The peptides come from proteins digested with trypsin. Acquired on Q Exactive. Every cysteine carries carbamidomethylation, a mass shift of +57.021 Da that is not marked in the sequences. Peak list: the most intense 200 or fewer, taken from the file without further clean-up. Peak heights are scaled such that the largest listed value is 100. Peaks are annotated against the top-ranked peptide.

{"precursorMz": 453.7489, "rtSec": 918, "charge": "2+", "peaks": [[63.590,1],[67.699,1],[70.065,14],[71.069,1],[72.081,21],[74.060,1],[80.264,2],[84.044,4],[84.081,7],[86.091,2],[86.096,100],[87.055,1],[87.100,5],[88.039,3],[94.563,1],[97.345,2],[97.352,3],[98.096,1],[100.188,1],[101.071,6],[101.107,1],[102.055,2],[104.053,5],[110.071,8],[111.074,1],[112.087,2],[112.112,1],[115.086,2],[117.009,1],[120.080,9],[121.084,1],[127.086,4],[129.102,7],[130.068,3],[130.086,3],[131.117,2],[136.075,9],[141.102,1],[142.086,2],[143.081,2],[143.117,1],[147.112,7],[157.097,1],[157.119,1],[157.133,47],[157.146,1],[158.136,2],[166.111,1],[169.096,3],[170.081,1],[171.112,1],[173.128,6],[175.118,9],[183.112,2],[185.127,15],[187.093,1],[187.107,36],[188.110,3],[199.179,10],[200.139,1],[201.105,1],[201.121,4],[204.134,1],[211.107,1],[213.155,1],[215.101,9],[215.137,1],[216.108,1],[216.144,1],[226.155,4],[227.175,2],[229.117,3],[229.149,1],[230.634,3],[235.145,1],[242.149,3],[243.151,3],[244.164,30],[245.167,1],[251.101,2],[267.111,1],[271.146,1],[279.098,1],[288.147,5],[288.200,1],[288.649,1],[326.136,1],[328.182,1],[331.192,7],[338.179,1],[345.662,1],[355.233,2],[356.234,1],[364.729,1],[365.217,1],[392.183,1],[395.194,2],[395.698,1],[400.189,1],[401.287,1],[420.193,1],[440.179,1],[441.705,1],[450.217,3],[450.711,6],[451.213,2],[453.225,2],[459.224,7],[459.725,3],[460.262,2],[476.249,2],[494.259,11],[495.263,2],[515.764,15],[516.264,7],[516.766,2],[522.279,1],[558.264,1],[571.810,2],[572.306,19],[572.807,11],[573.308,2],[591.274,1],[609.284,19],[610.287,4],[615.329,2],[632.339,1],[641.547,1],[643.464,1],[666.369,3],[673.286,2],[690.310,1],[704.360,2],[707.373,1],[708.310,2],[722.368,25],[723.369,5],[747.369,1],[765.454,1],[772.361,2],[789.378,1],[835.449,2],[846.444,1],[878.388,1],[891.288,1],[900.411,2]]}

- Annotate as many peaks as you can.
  {"147.11": "y1", "244.16": "y2", "331.19": "y3", "494.26": "y4", "609.28": "y5", "722.37": "y6", "835.45": "y7", "185.13": "b2", "129.10": "y1-H2O", "130.09": "y1-NH3", "226.16": "y2-H2O", "476.25": "y4-H2O", "591.27": "y5-H2O", "704.36": "y6-H2O", "157.13": "a2", "199.18": "LI-CO internal", "201.12": "ID-CO internal", "227.18": "LI internal", "229.12": "ID internal", "251.10": "YS internal", "279.10": "DY internal", "70.07": "P immonium", "84.08": "K-NH3 immonium", "86.10": "L/I immonium", "88.04": "D immonium", "101.11": "K immonium", "136.08": "Y immonium", "71.07": "P immonium isotope", "87.10": "L/I immonium isotope", "158.14": "a2 isotope", "245.17": "y2 isotope", "495.26": "y4 isotope", "610.29": "y5 isotope", "723.37": "y6 isotope"}

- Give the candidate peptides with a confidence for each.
  1. ALIDYSPK | 99%

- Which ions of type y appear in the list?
  y1, y2, y3, y4, y5, y6 and y7.

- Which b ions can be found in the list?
  b2.

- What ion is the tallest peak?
  m/z 86.096 is due to L/I immonium, that is, the immonium ion of leucine or isoleucine.

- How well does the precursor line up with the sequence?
  The computed m/z is 453.7502; the error is therefore -2.8 ppm.